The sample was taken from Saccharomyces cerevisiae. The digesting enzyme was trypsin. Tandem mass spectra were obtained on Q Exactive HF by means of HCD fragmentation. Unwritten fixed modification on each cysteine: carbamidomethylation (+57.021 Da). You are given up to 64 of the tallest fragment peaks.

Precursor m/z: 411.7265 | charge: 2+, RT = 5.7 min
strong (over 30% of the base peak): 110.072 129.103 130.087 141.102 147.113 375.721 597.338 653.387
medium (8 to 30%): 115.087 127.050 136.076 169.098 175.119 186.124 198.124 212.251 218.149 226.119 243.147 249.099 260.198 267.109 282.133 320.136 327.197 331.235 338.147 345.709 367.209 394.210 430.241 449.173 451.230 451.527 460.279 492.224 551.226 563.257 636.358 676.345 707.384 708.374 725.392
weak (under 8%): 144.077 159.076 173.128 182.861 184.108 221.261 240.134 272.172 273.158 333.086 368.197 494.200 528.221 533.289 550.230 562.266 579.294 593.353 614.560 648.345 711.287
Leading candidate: PQHEALK
Assignment confidence: near certain, 99%
Modifications: none
Error: -1.3 ppm
Intensity explained: 51%
Bonds covered: 6 of 6
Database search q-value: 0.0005
Protein match: Multisite-specific tRNA:(cytosine-C(5))-methyltransferase (NCL1, P38205)
Protein's organism: Saccharomyces cerevisiae
Annotated peaks: 110.072 = Imm-H, 129.103 = y1-H2O, 130.087 = y1-NH3, 147.113 = y1, 198.124 = a2, 226.119 = b2, 260.198 = y2, 282.133 = b5++, 320.136 = internal-HEA-H2O, 331.235 = y3, 338.147 = internal-HEA, 451.230 = internal-HEAL, 460.279 = y4, 492.224 = b4, 563.257 = b5, 597.338 = y5, 648.345 = a6, 676.345 = b6, 707.384 = y6-H2O, 708.374 = y6-NH3, 725.392 = y6